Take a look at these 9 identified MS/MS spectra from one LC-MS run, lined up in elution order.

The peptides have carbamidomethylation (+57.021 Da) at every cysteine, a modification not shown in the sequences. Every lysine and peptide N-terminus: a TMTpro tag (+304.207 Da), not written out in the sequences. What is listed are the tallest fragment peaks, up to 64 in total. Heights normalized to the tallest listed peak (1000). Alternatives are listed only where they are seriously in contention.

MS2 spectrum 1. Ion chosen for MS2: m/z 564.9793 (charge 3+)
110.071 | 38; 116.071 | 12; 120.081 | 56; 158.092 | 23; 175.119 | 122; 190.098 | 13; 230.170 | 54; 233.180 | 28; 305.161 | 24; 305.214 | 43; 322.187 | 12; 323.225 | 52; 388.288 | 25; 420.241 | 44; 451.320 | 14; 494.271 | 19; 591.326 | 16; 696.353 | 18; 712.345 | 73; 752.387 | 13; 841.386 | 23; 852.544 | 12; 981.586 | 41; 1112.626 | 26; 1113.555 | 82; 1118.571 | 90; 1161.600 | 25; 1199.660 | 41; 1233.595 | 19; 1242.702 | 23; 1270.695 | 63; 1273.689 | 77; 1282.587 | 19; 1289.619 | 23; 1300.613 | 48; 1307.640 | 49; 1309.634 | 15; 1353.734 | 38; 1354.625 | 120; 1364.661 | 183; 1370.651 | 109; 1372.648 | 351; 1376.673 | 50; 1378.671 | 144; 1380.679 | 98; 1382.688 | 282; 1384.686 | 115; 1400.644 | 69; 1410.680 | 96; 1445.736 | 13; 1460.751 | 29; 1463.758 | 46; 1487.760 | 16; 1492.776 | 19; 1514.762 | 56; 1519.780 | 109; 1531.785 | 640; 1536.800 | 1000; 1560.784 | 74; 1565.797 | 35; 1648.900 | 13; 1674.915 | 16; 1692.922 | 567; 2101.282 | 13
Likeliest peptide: DKEMSATFR, 90%
Modified residues: only the fixed ones
Backbone bonds with an ion: 8 of 8
Identified fragments: 120.081 [F immonium], 158.092 [y1-NH3], 175.119 [y1], 305.161 [y2-NH3], 305.214 [intact tag], 322.187 [y2], 420.241 [b1], 494.271 [y4], 591.326 [b5-H2O^2], 712.345 [y6], 841.386 [y7], 852.544 [b2], 981.586 [b3], 1112.626 [b4], 1199.660 [b5], 1242.702 [a6], 1270.695 [b6], 1273.689 [y8], 1353.734 [b7-H2O], 1692.922 [p]

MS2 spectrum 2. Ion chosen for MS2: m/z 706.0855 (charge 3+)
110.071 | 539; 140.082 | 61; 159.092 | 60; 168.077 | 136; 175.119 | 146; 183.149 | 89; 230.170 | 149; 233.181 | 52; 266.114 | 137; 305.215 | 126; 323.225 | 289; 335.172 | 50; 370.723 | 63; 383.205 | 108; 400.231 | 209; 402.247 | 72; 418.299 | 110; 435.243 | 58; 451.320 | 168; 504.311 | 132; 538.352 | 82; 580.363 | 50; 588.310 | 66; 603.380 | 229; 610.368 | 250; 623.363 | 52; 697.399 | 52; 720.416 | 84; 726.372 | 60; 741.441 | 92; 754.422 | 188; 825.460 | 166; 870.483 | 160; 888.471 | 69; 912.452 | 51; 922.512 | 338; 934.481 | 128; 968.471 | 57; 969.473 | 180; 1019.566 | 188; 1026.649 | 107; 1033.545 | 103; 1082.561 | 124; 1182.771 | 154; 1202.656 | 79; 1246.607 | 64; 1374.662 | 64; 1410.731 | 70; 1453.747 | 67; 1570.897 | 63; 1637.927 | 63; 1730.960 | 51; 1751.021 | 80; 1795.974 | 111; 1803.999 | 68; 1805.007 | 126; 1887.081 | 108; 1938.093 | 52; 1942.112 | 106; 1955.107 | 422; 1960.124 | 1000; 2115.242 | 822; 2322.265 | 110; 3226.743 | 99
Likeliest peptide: LQGSEDGLKEK, 90%
Modified residues: only the fixed ones
Backbone bonds with an ion: 6 of 10
Identified fragments: 305.215 [intact tag], 418.299 [b1], 451.320 [y1], 580.363 [y2], 603.380 [b3], 934.481 [b6], 1182.771 [y5], 1570.897 [y9]
Likely co-fragmented peptide: AQVHEYLGWHADNIR, 3+, precursor 705.03. Ions: 175.119 [y1], 402.247 [y3], 504.311 [b2], 588.310 [y5], 968.471 [y8], 1202.656 [b8]

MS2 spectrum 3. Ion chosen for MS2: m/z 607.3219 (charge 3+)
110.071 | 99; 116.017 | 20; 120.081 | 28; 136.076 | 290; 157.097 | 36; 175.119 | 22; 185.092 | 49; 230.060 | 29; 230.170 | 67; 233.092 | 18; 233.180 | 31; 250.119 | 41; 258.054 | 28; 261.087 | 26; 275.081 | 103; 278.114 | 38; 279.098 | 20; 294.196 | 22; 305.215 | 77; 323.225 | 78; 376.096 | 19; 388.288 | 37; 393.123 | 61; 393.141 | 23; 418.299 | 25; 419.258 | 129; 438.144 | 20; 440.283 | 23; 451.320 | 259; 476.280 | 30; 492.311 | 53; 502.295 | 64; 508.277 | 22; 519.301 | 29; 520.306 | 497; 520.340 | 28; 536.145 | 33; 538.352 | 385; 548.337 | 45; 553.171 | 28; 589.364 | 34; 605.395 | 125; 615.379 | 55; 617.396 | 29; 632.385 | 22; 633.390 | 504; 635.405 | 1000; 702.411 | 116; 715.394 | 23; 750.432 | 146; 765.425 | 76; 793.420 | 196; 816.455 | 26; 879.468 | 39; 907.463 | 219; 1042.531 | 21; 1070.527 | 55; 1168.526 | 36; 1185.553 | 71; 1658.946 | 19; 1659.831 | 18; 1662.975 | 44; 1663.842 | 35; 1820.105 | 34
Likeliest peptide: NTLCNYDPSK, 99%
Modified residues: only the fixed ones
Backbone bonds with an ion: 9 of 9
Identified fragments: 136.076 [Y immonium], 157.097 [int(PS-CO)], 185.092 [int(PS)], 250.119 [int(NY-CO)], 275.081 [int(CN)], 278.114 [int(NY)], 279.098 [int(YD)], 305.215 [intact tag], 393.141 [int(NYD)], 419.258 [b1], 438.144 [int(CNY)], 451.320 [y1], 492.311 [a2], 502.295 [b2-H2O], 520.306 [b2], 520.340 [y2-H2O], 538.352 [y2], 553.171 [int(CNYD)], 605.395 [a3], 615.379 [b3-H2O], 617.396 [y3-H2O], 633.390 [b3], 635.405 [y3], 750.432 [y4], 765.425 [a4], 793.420 [b4], 879.468 [a5], 907.463 [b5], 1042.531 [a6], 1070.527 [b6], 1168.526 [b7-NH3], 1185.553 [b7]

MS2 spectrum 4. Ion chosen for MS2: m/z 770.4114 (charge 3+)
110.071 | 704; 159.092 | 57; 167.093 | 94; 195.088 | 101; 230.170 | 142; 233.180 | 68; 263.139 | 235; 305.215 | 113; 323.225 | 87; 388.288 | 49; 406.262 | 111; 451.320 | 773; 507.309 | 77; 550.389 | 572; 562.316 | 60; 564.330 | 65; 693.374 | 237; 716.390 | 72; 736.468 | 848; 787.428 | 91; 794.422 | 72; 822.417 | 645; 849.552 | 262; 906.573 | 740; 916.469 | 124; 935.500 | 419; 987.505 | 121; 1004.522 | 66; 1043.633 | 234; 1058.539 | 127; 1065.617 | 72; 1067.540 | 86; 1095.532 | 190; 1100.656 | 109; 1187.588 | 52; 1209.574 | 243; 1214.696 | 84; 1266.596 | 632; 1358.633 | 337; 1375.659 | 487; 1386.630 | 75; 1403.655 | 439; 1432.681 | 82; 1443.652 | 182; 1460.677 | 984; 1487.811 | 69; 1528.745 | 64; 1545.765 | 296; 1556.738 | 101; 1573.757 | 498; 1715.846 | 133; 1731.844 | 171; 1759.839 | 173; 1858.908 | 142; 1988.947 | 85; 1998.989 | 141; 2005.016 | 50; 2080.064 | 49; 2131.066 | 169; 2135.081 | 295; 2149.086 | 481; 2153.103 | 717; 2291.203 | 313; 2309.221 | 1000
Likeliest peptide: TTGEELCNGHGLWVK, 99%
Modified residues: only the fixed ones
Backbone bonds with an ion: 14 of 14
Identified fragments: 110.071 [H immonium], 159.092 [W immonium], 167.093 [int(GH-CO)], 195.088 [int(GH)], 305.215 [intact tag], 406.262 [b1], 451.320 [y1], 507.309 [b2], 550.389 [y2], 564.330 [b3], 693.374 [b4], 736.468 [y3], 794.422 [a5], 822.417 [b5], 849.552 [y4], 906.573 [y5], 935.500 [b6], 1043.633 [y6], 1067.540 [a7], 1095.532 [b7], 1100.656 [y7], 1209.574 [b8], 1214.696 [y8], 1266.596 [b9], 1375.659 [a10], 1386.630 [b10-NH3], 1403.655 [b10], 1432.681 [a11], 1443.652 [b11-NH3], 1460.677 [b11], 1487.811 [y10], 1545.765 [a12], 1556.738 [b12-NH3], 1573.757 [b12], 1731.844 [a13], 1759.839 [b13], 1858.908 [b14], 2309.221 [p]

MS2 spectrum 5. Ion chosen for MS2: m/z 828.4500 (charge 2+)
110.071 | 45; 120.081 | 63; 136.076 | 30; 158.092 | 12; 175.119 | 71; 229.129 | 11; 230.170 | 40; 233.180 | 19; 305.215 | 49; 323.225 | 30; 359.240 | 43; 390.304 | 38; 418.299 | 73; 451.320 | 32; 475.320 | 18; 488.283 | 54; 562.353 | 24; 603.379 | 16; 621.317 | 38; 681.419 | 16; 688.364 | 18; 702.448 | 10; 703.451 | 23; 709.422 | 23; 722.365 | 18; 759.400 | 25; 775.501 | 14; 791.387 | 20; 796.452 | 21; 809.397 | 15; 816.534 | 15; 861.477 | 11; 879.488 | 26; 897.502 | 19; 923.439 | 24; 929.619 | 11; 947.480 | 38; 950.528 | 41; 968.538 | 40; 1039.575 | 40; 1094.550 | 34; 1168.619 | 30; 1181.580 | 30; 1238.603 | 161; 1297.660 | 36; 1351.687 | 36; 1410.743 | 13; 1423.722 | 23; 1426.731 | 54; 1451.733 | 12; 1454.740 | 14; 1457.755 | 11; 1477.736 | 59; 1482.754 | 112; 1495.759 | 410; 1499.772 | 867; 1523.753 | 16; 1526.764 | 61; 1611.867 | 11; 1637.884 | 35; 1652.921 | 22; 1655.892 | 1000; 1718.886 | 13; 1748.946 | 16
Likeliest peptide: LGSFSTAAEELAR, 99%
Modified residues: only the fixed ones
Backbone bonds with an ion: 12 of 12
Identified fragments: 120.081 [F immonium], 158.092 [y1-NH3], 175.119 [y1], 229.129 [y2-NH3], 305.215 [intact tag], 359.240 [y3], 390.304 [a1], 418.299 [b1], 475.320 [b2], 488.283 [y4], 562.353 [b3], 688.364 [y6], 709.422 [b4], 759.400 [y7], 796.452 [b5], 879.488 [b6-H2O], 897.502 [b6], 947.480 [y9], 950.528 [b7-H2O], 968.538 [b7], 1039.575 [b8], 1094.550 [y10], 1168.619 [b9], 1181.580 [y11], 1238.603 [y12], 1297.660 [b10], 1410.743 [b11], 1655.892 [p]

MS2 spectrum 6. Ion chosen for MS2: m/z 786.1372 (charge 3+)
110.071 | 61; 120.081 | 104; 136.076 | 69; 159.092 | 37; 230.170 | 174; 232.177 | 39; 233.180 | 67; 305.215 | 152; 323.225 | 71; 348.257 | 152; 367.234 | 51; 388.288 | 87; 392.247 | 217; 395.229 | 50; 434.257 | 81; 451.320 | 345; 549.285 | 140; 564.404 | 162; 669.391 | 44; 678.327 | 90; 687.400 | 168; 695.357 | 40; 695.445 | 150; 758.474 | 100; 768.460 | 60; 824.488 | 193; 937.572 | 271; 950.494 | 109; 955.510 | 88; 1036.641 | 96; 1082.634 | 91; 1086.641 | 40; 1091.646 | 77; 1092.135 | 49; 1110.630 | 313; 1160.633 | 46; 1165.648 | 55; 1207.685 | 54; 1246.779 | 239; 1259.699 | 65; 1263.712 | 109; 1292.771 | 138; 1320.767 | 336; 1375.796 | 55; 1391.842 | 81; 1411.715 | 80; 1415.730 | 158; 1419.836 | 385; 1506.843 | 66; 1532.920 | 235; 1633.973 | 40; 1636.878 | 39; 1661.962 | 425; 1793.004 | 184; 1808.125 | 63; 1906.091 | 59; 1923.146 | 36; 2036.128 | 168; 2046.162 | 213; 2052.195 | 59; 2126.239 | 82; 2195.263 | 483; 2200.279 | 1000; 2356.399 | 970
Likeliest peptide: EDEKPLVLEMLK, 99%
Modified residues: only the fixed ones
Backbone bonds with an ion: 11 of 11
Identified fragments: 305.215 [intact tag], 434.257 [b1], 451.320 [y1], 549.285 [b2], 564.404 [y2], 678.327 [b3], 695.445 [y3], 824.488 [y4], 937.572 [y5], 1036.641 [y6], 1082.634 [a4], 1110.630 [b4], 1207.685 [b5], 1246.779 [y8], 1292.771 [a6], 1320.767 [b6], 1391.842 [a7], 1419.836 [b7], 1532.920 [b8], 1633.973 [a9], 1661.962 [b9], 1793.004 [b10], 1808.125 [y10], 1906.091 [b11], 1923.146 [y11], 2356.399 [p]

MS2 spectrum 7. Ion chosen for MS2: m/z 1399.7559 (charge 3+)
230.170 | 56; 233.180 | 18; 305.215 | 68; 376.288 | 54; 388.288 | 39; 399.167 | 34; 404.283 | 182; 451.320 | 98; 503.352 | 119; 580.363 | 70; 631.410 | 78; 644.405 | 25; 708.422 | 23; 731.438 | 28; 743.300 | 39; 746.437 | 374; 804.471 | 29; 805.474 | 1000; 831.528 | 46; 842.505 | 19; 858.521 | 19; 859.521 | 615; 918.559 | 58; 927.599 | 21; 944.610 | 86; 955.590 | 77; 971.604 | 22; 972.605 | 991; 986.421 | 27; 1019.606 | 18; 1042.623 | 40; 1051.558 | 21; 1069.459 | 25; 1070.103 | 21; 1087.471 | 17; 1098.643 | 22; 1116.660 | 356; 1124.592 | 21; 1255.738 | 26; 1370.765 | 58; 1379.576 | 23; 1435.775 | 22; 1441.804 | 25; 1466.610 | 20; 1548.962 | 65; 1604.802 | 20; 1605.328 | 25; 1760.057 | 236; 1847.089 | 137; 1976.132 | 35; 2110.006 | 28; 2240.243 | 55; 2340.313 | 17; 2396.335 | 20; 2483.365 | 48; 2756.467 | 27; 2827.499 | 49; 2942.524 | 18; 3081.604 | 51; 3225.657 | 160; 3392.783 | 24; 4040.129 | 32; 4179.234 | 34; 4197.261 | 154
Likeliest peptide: VVQDLIPWDAGTDSGVTYESPNKPTIPQEK, 99%
Modified residues: only the fixed ones
Backbone bonds with an ion: 24 of 29
Identified fragments: 305.215 [intact tag], 376.288 [a1], 399.167 [int(PWD)], 404.283 [b1], 451.320 [y1], 503.352 [b2], 580.363 [y2], 631.410 [b3], 644.405 [int(PNK)], 708.422 [y3], 731.438 [int(SPNK)], 746.437 [b4], 805.474 [y4], 831.528 [a5], 842.505 [int(PNKPT)], 859.521 [b5], 918.559 [y5], 944.610 [a6], 955.590 [int(PNKPTI)], 972.605 [b6], 1019.606 [y6], 1070.103 [y13^2], 1098.643 [y7-H2O], 1116.660 [y7], 1255.738 [b8], 1370.765 [b9], 1441.804 [b10], 1548.962 [y8], 1760.057 [y10], 1847.089 [y11], 1976.132 [y12], 2240.243 [y14], 2396.335 [y16], 2483.365 [y17], 2756.467 [y20], 2827.499 [y21], 2942.524 [y22], 3081.604 [b23], 3225.657 [y24], 3392.783 [b26], 4197.261 [p]

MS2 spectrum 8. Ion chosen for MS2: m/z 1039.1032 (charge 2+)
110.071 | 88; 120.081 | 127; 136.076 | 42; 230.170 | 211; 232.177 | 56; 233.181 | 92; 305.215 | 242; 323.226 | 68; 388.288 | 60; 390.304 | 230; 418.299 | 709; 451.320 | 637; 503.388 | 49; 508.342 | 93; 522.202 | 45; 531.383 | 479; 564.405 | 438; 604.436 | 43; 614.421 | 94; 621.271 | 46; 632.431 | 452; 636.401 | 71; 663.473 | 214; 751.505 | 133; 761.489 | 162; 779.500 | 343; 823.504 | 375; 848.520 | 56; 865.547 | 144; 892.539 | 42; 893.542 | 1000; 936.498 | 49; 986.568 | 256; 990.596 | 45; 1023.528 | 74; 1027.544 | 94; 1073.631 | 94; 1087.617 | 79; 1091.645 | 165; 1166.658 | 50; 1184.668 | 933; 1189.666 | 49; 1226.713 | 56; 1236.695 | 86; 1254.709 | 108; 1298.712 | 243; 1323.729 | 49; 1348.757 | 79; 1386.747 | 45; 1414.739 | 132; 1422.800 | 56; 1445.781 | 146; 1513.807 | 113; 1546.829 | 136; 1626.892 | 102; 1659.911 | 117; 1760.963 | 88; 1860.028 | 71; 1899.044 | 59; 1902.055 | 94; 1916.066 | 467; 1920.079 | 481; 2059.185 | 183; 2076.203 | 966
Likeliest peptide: LLTFNPTYCVLK, 99%
Modified residues: only the fixed ones
Backbone bonds with an ion: 11 of 11
Identified fragments: 120.081 [F immonium], 136.076 [Y immonium], 305.215 [intact tag], 390.304 [a1], 418.299 [b1], 451.320 [y1], 503.388 [a2], 522.202 [int(PTYC)], 531.383 [b2], 564.405 [y2], 604.436 [a3], 614.421 [b3-H2O], 621.271 [int(PTYCV)], 632.431 [b3], 663.473 [y3], 751.505 [a4], 761.489 [b4-H2O], 779.500 [b4], 823.504 [y4], 865.547 [a5], 893.542 [b5], 986.568 [y5], 990.596 [b6], 1073.631 [b7-H2O], 1087.617 [y6], 1091.645 [b7], 1166.658 [y7-H2O], 1184.668 [y7], 1226.713 [a8], 1236.695 [b8-H2O], 1254.709 [b8], 1298.712 [y8], 1386.747 [a9], 1414.739 [b9], 1445.781 [y9], 1513.807 [b10], 1546.829 [y10], 1626.892 [b11], 1659.911 [y11]

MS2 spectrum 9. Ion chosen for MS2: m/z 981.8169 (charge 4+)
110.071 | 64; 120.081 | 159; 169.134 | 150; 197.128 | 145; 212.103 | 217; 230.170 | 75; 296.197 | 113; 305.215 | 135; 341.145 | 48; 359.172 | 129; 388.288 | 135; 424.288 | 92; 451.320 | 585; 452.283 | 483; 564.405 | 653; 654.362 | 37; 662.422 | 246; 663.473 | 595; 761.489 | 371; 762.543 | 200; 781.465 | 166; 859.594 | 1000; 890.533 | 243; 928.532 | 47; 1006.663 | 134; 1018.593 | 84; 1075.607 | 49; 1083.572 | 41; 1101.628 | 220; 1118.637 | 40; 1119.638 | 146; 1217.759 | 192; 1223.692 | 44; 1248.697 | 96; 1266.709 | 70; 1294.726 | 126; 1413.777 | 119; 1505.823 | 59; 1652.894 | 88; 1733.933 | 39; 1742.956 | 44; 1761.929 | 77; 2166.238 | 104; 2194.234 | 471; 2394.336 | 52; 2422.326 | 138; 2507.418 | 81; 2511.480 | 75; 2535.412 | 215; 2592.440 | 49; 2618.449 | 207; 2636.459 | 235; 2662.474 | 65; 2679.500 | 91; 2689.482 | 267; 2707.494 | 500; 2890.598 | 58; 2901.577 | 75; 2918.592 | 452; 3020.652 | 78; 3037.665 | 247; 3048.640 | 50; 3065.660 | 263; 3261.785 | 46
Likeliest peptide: FPLVEQTFFPNHKPMLTAPNFPVVIK, 99%
Modified residues: only the fixed ones
Backbone bonds with an ion: 20 of 25
Identified fragments: 110.071 [H immonium], 120.081 [F immonium], 169.134 [int(PV-CO)], 197.128 [int(PV)], 212.103 [int(PN)], 296.197 [int(PVV)], 305.215 [intact tag], 359.172 [int(FPN)], 424.288 [a1], 451.320 [y1], 452.283 [b1], 564.405 [y2], 654.362 [int(PNFPVV)], 662.422 [b3], 663.473 [y3], 761.489 [b4], 762.543 [y4], 781.465 [int(PNHK)], 859.594 [y5], 890.533 [b5], 1006.663 [y6], 1018.593 [b6], 1101.628 [b7-H2O], 1119.638 [b7], 1217.759 [y8], 1248.697 [b8-H2O], 1266.709 [b8], 1413.777 [b9], 1733.933 [a12], 1761.929 [b12], 2166.238 [a13], 2194.234 [b13], 2394.336 [a15], 2422.326 [b15], 2507.418 [a16], 2511.480 [y17], 2535.412 [b16], 2618.449 [b17-H2O], 2636.459 [b17], 2679.500 [a18], 2689.482 [b18-H2O], 2707.494 [b18], 2890.598 [a20], 2901.577 [b20-NH3], 2918.592 [b20], 3037.665 [a21], 3048.640 [b21-NH3], 3065.660 [b21], 3261.785 [b23]

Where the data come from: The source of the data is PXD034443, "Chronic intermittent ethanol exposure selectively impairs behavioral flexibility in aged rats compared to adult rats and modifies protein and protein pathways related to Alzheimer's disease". The origin of the sample is Rattus norvegicus. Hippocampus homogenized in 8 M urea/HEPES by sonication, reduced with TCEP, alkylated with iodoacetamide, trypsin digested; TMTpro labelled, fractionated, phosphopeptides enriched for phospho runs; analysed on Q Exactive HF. Sample conditions: material: hippocampus; time: young adult (8 weeks old at start); tmt mix: ethanol gavage and water gavage rats; fraction: 3. The peptides result from digestion with trypsin. Data acquired on Q Exactive HF.